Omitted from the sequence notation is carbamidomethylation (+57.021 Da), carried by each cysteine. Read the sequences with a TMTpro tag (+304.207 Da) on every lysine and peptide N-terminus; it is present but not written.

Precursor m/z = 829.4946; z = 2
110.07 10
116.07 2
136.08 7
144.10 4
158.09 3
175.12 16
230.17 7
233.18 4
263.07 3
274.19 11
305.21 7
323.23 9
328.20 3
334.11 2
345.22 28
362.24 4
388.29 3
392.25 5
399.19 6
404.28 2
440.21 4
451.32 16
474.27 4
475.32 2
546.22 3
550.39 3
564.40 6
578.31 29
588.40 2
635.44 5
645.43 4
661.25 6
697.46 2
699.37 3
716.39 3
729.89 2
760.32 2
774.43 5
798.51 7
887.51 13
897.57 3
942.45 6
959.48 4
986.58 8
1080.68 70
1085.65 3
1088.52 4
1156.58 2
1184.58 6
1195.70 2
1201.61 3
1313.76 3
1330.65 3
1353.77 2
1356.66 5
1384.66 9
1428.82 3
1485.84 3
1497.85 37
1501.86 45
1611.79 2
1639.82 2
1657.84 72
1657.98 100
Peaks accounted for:
* 175.12 = y1
* 345.22 = y3
* 1080.68 = y10
* 1195.70 = y11
* 392.25 = b1
* 578.31 = b3
* 774.43 = b5
* 887.51 = b6
* 986.58 = b7
* 1085.65 = b8
* 1313.76 = b10
* 158.09 = y1-NH3
* 328.20 = y3-NH3
* 1657.98 = precursor
* 305.21 = whole tag
Best hit: SADPVLVVIDLGR
Estimated probability: 0.99
PTMs: only the fixed ones
Molecular formula: C68[13C]7H129N17[15N]2O22
Calculated mass: 1656.9735 Da
Mass error: +0.7 ppm
Matched intensity: 45%
Cleavages seen: 9 of 12
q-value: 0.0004
Protein: Vacuolar protein sorting-associated protein 13D isoform X1 (VPS13D, A0A9F5MWM0)
Position in protein: 724-736
Protein's organism: Python bivittatus
Residues whose order the peaks leave open: P4-V5, I9-D10, L11-G12

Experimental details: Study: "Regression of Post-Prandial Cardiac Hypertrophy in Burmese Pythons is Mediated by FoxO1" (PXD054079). The specimen is from Python bivittatus. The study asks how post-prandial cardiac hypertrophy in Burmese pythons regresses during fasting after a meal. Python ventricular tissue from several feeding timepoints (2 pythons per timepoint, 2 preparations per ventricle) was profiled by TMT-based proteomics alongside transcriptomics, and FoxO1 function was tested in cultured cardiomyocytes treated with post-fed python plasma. The sample was digested using trypsin. Mass spectrometer: Q Exactive HF-X. Fragment peaks have been charge-reduced to 1+ wherever their charge could be determined.